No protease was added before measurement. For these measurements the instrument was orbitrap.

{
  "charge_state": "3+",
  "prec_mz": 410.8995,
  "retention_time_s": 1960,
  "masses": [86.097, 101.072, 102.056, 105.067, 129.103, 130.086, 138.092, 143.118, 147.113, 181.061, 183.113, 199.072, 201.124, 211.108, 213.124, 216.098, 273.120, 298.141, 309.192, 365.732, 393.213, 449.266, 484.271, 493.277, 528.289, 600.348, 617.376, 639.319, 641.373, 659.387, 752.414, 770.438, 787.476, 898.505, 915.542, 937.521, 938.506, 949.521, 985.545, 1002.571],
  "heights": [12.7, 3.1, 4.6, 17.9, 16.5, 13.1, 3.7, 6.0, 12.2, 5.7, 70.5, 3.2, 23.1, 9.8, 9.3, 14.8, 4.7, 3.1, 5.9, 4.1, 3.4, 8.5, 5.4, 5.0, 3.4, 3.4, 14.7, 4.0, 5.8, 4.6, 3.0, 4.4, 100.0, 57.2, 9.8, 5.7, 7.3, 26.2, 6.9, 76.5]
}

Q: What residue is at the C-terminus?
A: K (lysine).

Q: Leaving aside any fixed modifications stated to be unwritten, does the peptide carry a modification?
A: None to report.

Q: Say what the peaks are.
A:
147.113,y(1) +K
617.376,y(5)
309.192,y(5)++
365.732,y(6)++ +L
787.476,y(7) +G
915.542,y(8) +Q
1002.571,y(9) +S
129.103,y(1)-H2O
130.086,y(1)-NH3
600.348,y(5)-NH3
770.438,y(7)-NH3
898.505,y(8)-NH3
449.266,y(8)-H2O++
985.545,y(9)-NH3
493.277,y(9)-NH3++
211.108,b(2)-H2O
298.141,b(3)-H2O
102.056,a(1)
201.124,a(2)
216.098,internal SQ
273.120,internal SQG
86.097,imm(L/I)
101.072,imm(Q)

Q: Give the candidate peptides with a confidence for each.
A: EVSQGLSRNLK [0.99]

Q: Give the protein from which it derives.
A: Talin rod domain-containing protein 1 (TLNRD1, Q9H1K6), residues 182 to 192.

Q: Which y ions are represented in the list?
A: y1, y5, y6, y7, y8 and y9.

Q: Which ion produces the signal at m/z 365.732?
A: Ion y(6)++ is the peak at m/z 365.732: the last 6 residues (LSRNLK), charge 2+.

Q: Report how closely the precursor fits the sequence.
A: Error +3.1 ppm vs. calculated m/z 410.8982.